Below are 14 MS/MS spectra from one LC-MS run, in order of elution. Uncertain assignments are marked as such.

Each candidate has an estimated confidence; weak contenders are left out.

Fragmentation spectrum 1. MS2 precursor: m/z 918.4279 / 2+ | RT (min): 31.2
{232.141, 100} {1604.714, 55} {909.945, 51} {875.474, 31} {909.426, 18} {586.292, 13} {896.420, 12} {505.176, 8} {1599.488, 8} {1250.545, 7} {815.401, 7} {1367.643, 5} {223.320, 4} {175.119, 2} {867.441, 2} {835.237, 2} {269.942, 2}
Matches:
- GVTGRDTQPSTSGGTSDGR [60%]
- anything else [40%]
Ion assignments: [(175.119, "y1 +R"), (232.141, "y2 +G"), (586.292, "b6"), (815.401, "b8 +TQ"), (1604.714, "b17"), (909.426, "prec-H2O²⁺")]

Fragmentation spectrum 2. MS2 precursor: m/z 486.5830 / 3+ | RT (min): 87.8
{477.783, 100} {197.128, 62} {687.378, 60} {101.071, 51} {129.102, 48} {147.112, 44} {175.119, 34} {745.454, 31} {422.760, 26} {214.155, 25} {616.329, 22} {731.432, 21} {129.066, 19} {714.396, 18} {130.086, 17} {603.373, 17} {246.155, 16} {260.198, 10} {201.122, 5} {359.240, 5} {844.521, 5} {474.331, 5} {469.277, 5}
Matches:
- LSQGDAAQAEQLAR [80%]
- LAQGDSAQAEQLAR [10%]
Ion assignments for the leading candidate: [(175.119, "y1 +R"), (246.155, "y2 +A"), (359.240, "y3 +L"), (687.378, "y6 +AEQ"), (201.122, "b2 +LS"), (101.071, "Q immonium")]

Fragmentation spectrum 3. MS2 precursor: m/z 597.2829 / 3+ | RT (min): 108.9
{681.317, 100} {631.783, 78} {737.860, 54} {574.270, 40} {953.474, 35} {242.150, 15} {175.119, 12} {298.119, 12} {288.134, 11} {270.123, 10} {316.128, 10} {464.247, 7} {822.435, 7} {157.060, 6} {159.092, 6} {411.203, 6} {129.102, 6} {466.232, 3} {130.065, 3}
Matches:
- EWIVDSEERDGAVER [90%]
Ion assignments: [(175.119, "y1 +R"), (466.232, "y8²⁺"), (574.270, "y10²⁺ +SE"), (631.783, "y11²⁺ +D"), (681.317, "y12²⁺ +V"), (737.860, "y13²⁺ +I"), (316.128, "b2 +EW"), (298.119, "b2-H2O"), (411.203, "b3-H2O"), (288.134, "a2"), (159.092, "W immonium")]

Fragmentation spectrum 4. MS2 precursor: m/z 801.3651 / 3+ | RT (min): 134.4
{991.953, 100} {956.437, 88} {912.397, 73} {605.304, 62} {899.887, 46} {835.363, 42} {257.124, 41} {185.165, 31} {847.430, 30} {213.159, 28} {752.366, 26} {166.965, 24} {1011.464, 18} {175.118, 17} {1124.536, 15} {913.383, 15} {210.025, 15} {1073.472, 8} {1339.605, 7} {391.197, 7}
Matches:
- AANYALENRC(cam)PMVC(cam)FSASGGAR [90%]
Ion assignments: [(175.118, "y1 +R"), (605.304, "y7"), (752.366, "y8 +F"), (912.397, "y9 +C(cam)"), (1011.464, "y10 +V"), (835.363, "y15²⁺"), (899.887, "y16²⁺ +E"), (956.437, "y17²⁺ +L"), (991.953, "y18²⁺ +A"), (1073.472, "y19²⁺ +Y"), (257.124, "b3 +AAN")]

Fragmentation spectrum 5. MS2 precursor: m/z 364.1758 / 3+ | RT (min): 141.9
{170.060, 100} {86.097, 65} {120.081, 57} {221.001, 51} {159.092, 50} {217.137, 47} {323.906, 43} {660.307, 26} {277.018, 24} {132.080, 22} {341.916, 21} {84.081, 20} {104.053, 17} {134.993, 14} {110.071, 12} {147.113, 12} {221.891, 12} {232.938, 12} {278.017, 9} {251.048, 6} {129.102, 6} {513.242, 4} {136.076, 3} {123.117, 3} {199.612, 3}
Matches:
- WMLFDNHK [98%]
Ion assignments: [(147.113, "y1 +K"), (199.612, "y3²⁺ +NH"), (513.242, "y4 +D"), (660.307, "y5 +F"), (129.102, "y1-H2O"), (84.081, "K-NH3 immonium"), (86.097, "L/I immonium"), (104.053, "M immonium"), (110.071, "H immonium"), (120.081, "F immonium"), (159.092, "W immonium")]

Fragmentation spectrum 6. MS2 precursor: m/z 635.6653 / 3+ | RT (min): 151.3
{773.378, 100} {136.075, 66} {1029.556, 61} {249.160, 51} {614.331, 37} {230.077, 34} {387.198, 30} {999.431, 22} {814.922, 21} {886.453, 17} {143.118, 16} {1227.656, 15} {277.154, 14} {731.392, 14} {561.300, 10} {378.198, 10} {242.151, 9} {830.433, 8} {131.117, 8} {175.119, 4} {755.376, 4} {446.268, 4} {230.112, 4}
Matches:
- YLTQAWQKLPDDASLR [90%]
Ion assignments: [(175.119, "y1 +R"), (446.268, "y4 +ASL"), (561.300, "y5 +D"), (773.378, "y7 +PD"), (387.198, "y7²⁺"), (886.453, "y8 +L"), (814.922, "y14²⁺"), (277.154, "b2 +YL"), (378.198, "b3 +T"), (755.376, "y7-H2O"), (249.160, "a2"), (230.112, "internal-TQ"), (136.075, "Y immonium")]

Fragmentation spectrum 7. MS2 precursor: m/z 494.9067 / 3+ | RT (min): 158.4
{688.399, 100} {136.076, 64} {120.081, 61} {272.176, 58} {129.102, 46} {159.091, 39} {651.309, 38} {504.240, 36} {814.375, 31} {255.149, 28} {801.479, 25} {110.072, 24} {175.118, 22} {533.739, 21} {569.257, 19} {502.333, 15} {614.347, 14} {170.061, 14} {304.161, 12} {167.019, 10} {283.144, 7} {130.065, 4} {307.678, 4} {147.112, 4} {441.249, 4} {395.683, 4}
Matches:
- AGGLAAPMYFAEER [90%]
Ion assignments: [(175.118, "y1 +R"), (304.161, "y2 +E"), (504.240, "y4 +AE"), (651.309, "y5 +F"), (814.375, "y6 +Y"), (441.249, "b6"), (120.081, "F immonium"), (136.076, "Y immonium")]

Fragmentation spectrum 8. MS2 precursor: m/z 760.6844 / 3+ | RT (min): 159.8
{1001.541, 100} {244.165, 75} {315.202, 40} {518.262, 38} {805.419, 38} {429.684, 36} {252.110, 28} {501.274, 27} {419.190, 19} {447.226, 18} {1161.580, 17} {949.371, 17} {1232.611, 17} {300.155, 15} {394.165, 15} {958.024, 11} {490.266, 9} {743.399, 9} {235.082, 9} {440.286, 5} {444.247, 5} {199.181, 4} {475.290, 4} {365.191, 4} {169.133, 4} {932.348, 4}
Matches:
- C(cam)VAC(cam)NLC(cam)AVAC(cam)PVGC(cam)ISLQK [90%]
Ion assignments: [(475.290, "y4"), (805.419, "y7 +GC(cam)I"), (1001.541, "y9 +PV"), (501.274, "y9²⁺"), (1161.580, "y10 +C(cam)"), (1232.611, "y11 +A"), (949.371, "b8"), (932.348, "b8-NH3")]

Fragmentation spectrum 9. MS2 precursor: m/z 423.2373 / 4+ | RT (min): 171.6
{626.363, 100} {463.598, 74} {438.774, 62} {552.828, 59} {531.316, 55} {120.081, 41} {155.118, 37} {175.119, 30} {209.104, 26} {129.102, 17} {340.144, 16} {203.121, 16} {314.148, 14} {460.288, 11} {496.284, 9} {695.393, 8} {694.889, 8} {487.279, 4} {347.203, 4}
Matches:
- VMAHFLDGLVIYRR [99%]
Ion assignments: [(175.119, "y1 +R"), (438.774, "y7²⁺"), (496.284, "y8²⁺ +D"), (552.828, "y9²⁺ +L"), (626.363, "y10²⁺ +F"), (694.889, "y11²⁺ +H"), (463.598, "y11³⁺"), (487.279, "y12³⁺ +A"), (203.121, "a2"), (209.104, "internal-AH"), (340.144, "internal-MAH"), (120.081, "F immonium"), (695.393, "y11²⁺ 13C")]

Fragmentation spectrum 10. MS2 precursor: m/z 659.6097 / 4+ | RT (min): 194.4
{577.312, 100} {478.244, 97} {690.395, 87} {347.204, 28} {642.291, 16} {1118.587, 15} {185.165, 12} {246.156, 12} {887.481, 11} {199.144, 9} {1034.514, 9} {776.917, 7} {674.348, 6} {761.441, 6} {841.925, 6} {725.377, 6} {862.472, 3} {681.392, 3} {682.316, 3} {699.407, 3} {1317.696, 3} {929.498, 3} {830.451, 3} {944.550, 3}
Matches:
- ETLKNLYDGVAIKDVNTALVMTAR [50%]
- ETLKNLYDGVALKDVNTALVMTAR [50%]
Ion assignments for the leading candidate: [(246.156, "y2 +AR"), (347.204, "y3 +T"), (478.244, "y4 +M"), (577.312, "y5 +V"), (690.395, "y6 +L"), (761.441, "y7 +A"), (699.407, "b6"), (862.472, "b7 +Y"), (1034.514, "b9 +DG"), (1317.696, "b12 +VAI"), (830.451, "b15²⁺ +KDV"), (887.481, "b16²⁺ +N"), (681.392, "b6-H2O")]

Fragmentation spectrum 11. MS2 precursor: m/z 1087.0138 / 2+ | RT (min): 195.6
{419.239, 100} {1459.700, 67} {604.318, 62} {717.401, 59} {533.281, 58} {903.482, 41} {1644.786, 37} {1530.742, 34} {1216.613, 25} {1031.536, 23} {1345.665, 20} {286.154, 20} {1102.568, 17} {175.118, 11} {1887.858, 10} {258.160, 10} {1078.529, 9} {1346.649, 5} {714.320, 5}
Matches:
- VWDQNANENAQWLANPFR [99%]
Ion assignments: [(175.118, "y1 +R"), (419.239, "y3 +PF"), (533.281, "y4 +N"), (604.318, "y5 +A"), (717.401, "y6 +L"), (903.482, "y7 +W"), (1031.536, "y8 +Q"), (1102.568, "y9 +A"), (1216.613, "y10 +N"), (1345.665, "y11 +E"), (1459.700, "y12 +N"), (1530.742, "y13 +A"), (1644.786, "y14 +N"), (1887.858, "y16 +DQ"), (286.154, "b2 +VW"), (714.320, "b6"), (258.160, "a2")]

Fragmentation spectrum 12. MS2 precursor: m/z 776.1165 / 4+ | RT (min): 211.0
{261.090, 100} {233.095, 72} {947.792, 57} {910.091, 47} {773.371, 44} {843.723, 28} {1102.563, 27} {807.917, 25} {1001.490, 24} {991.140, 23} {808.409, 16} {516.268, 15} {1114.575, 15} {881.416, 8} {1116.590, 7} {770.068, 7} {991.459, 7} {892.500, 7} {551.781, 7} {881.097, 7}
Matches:
- MELSLSTEHQDSEPC(cam)QLSHALLAYWR [60%]
- anything else [40%]
Ion assignments: [(892.500, "y7"), (1116.590, "y9 +SH"), (807.917, "y13²⁺"), (881.097, "y22³⁺"), (910.091, "y23³⁺ +S"), (947.792, "y24³⁺ +L"), (261.090, "b2 +ME"), (233.095, "a2")]

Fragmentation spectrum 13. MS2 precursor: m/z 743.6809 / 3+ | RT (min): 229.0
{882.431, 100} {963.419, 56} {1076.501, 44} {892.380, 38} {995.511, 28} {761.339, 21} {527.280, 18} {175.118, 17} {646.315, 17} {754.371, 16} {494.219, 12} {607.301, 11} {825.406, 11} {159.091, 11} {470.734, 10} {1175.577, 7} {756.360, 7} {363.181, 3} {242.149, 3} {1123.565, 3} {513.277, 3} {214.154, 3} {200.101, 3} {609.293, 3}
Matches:
- QIMTGQC(cam)SEAQIGAFLMGMR [99%]
Ion assignments: [(175.118, "y1 +R"), (363.181, "y3 +GM"), (494.219, "y4 +M"), (607.301, "y5 +L"), (754.371, "y6 +F"), (825.406, "y7 +A"), (882.431, "y8 +G"), (995.511, "y9 +I"), (1123.565, "y10 +Q"), (242.149, "b2 +QI"), (214.154, "a2"), (200.101, "internal-AQ")]
Probably co-isolated: QGKNPTWAGLVLAMDELNDR (3+), giving y5 646.315, y6 761.339, y7 892.380, y8 963.419, y9 1076.501

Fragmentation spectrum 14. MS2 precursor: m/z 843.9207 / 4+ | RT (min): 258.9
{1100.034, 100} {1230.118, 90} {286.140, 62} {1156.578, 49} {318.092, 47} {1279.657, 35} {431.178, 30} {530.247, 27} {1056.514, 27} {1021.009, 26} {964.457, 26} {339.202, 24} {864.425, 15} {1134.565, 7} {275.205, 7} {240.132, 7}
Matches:
- EGVVSDDIVFLSAIEEADHVIAQASAAMNDKK [90%]
Ion assignments: [(275.205, "y2 +KK"), (864.425, "y8"), (1134.565, "y11 +AQA"), (964.457, "y18²⁺"), (1021.009, "y19²⁺ +I"), (1056.514, "y20²⁺ +A"), (1100.034, "y21²⁺ +S"), (1156.578, "y22²⁺ +L"), (1230.118, "y23²⁺ +F"), (1279.657, "y24²⁺ +V"), (286.140, "b3 +EGV"), (318.092, "internal-SDD"), (431.178, "internal-SDDI")]

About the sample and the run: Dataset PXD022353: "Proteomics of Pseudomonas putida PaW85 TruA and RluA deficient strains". Species of origin: Pseudomonas putida KT2440. Sample details: strain: PaW85 (KT2440 isogenic); material: whole cells; genotype: truA deletion; medium: M9 glucose + casamino acids; time: mid-log phase. Protein digestion was performed with trypsin. Spectra were acquired on LTQ Orbitrap XL.